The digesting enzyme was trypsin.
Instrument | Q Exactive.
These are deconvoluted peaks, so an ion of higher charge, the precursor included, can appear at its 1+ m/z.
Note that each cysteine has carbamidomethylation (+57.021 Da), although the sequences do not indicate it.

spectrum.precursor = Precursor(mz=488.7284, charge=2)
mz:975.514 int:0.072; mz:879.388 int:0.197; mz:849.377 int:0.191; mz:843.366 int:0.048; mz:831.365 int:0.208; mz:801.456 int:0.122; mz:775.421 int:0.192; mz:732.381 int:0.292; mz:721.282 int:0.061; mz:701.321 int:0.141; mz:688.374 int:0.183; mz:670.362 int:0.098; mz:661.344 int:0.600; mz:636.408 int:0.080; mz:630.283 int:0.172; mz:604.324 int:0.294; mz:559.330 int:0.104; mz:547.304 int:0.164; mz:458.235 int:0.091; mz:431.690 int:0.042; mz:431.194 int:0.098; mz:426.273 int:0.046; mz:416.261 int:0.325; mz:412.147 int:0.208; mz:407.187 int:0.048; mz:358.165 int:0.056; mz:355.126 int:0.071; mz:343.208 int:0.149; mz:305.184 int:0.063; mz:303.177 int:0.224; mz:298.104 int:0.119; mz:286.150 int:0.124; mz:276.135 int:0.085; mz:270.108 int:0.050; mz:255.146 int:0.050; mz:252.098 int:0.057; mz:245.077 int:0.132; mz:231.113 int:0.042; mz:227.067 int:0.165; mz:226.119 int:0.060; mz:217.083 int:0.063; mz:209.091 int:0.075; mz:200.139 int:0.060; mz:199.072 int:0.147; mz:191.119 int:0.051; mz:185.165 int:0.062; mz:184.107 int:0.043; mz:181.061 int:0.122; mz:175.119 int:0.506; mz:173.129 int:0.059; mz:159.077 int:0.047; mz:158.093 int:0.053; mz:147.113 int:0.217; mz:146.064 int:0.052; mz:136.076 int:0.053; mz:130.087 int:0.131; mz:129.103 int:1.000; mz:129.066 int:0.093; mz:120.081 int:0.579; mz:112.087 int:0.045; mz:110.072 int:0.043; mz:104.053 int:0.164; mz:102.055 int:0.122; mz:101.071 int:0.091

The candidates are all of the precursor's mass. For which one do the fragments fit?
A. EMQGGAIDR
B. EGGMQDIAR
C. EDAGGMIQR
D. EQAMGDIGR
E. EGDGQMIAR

C, sequence EDAGGMIQR.

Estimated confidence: near certain, 99%
Peak assignments:
ion	m/z
y1+	175.119
y2+	303.177
y3+	416.261
y4+	547.304
y5+	604.324
y6+	661.344
y7+	732.381
b2+	245.077
y1-NH3+	158.093
y2-NH3+	286.150
b2-H2O+	227.067
b3-H2O+	298.104
b4-H2O+	355.126
b5-H2O+	412.147
a1+	102.055
a2+	217.083
imm Q	101.071
imm M	104.053
imm R-NH3	112.087